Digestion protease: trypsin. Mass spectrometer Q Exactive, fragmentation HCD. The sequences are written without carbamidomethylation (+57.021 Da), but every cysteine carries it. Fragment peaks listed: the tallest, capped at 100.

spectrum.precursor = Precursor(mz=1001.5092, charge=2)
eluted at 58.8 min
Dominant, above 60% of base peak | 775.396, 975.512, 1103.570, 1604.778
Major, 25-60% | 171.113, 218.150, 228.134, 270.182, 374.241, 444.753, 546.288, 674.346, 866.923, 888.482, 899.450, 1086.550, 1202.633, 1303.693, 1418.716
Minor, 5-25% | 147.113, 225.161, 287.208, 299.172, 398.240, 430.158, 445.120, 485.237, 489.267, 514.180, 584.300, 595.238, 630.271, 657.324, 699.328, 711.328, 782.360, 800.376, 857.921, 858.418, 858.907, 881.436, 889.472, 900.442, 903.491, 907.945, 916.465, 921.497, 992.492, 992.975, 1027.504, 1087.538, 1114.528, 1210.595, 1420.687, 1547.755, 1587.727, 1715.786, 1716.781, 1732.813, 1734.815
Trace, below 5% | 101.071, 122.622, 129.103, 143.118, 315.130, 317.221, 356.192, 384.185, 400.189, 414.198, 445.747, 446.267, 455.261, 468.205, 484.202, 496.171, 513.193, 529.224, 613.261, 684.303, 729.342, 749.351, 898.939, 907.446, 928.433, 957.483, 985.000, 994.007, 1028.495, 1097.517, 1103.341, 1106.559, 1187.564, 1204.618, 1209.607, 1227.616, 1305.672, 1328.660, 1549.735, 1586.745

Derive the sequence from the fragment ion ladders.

The precursor appears at m/z 1001.5092 with charge 2+; its neutral mass is 2001.004 Da.

y ladder (C-terminus first), start = water + proton (19.018):
y1 147.113: +128.095 = K
y2 218.150: +71.037 = A
y3 317.221: +99.071 = V
y4 374.241: +57.020 = G
y5 489.267: +115.026 = D
y6 546.288: +57.021 = G
y7 674.346: +128.058 = Q
y8 775.396: +101.050 = T
y9 888.482: +113.086 = L/I
y10 975.512: +87.030 = S
y11 1103.570: +128.058 = Q
y12 1202.633: +99.063 = V
y13 1303.693: +101.060 = T
y14 1418.716: +115.023 = D
y15 1547.755: +129.039 = E
y16 1604.778: +57.023 = G
Interval from the last y ion to the full peptide (MH+): 397.23 = an unresolved gap

b series, read from the N-terminus, beginning at a proton (1.007):
b2 171.113: +170.106 = a gap, perhaps A + V, or G + L/I
b3 270.182: +99.069 = V
b4 398.240: +128.058 = Q
b5 455.261: +57.021 = G
b6 584.300: +129.039 = E
b7 699.328: +115.028 = D
b8 800.376: +101.048 = T
b9 899.450: +99.074 = V
b10 1027.504: +128.054 = Q
b11 1114.528: +87.024 = S
b12 1227.616: +113.088 = L/I
b13 1328.660: +101.044 = T

Result: <170.106>VQGEDTVQSLTQGDGVAK, incomplete where a mass is shown. Read L as L or I.

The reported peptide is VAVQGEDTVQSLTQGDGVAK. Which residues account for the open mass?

VA accounts for the 170.106 gap (calc. 170.106).
Peptide mass: 2001.001 Da (calculated).

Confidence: 99%
Annotated peaks: 101.071: immonium Q, 129.103: y1-H2O, 143.118: a2, 147.113: y1, 171.113: b2, 218.150: y2, 228.134: int VQ, 270.182: b3, 299.172: int AVQ, 315.130: int QGE, 317.221: y3, 356.192: int AVQG, 374.241: y4, 398.240: b4, 414.198: int VQGE, 430.158: int QGED, 455.261: b5, 489.267: y5, 546.288: y6, 584.300: b6, 657.324: y7-NH3, 674.346: y7, 699.328: b7, 775.396: y8, 782.360: b8-H2O, 800.376: b8, 857.921: y17-H2O(2+), 858.418: y17-NH3(2+), 866.923: y17(2+), 881.436: b9-H2O, 888.482: y9, 899.450: b9, 907.446: y18-H2O(2+), 907.945: y18-NH3(2+), 916.465: y18(2+), 975.512: y10, 992.492: precursor-H2O(2+), 1027.504: b10, 1086.550: y11-NH3, 1097.517: b11-NH3, 1103.570: y11, 1114.528: b11, 1202.633: y12, 1209.607: b12-H2O, 1210.595: b12-NH3, 1227.616: b12, 1303.693: y13, 1328.660: b13, 1418.716: y14, 1547.755: y15, 1586.745: y16-H2O, 1587.727: y16-NH3, 1604.778: y16, 1715.786: y17-NH3, 1716.781: y17-NH3 13C, 1732.813: y17